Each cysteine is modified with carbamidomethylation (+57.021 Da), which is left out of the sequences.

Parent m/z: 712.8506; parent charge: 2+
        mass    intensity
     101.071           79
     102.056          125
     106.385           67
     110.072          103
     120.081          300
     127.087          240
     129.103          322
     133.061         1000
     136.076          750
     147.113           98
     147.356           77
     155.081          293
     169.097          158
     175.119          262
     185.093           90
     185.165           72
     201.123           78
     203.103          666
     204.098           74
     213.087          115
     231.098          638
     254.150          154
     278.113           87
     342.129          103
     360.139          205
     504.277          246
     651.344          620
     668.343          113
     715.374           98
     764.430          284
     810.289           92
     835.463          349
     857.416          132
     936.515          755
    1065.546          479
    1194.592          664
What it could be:
1. TEEETALFSLER	confident
Mods: none
Formula: C61H97N15O24
Calculated monoisotopic mass: 1423.6831 Da
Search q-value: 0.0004
Protein match: Uncharacterized protein (SAMN05444388_10166, A0A1M5FRF6)
Taxon: Flavobacterium johnsoniae
Precursor neutral mass: 1423.687 Da
Stretches of unproven order: T1-E2, S9-E11
Identified fragments: 175.119 = y1 | 504.277 = y4 | 651.344 = y5 | 764.430 = y6 | 835.463 = y7 | 936.515 = y8 | 1065.546 = y9 | 1194.592 = y10 | 231.098 = b2 | 360.139 = b3 | 213.087 = b2-H2O | 342.129 = b3-H2O | 203.103 = a2 | 201.123 = int(SL) | 102.056 = E immonium | 120.081 = F immonium

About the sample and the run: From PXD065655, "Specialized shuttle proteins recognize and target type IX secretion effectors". Taxonomy: Flavobacterium johnsoniae. The sample: strain: CJ1827 (streptomycin-resistant derivative of ATCC 17061); material: cell lysate; medium: Casitone Yeast Extract (CYE); extract: anti-GFP co-immunoprecipitation after DSSO cross-linking. Proteins were proteolysed with trypsin. Measured on Q Exactive Plus. Fragment m/z values are singly charged equivalents where a charge could be assigned, and as recorded otherwise.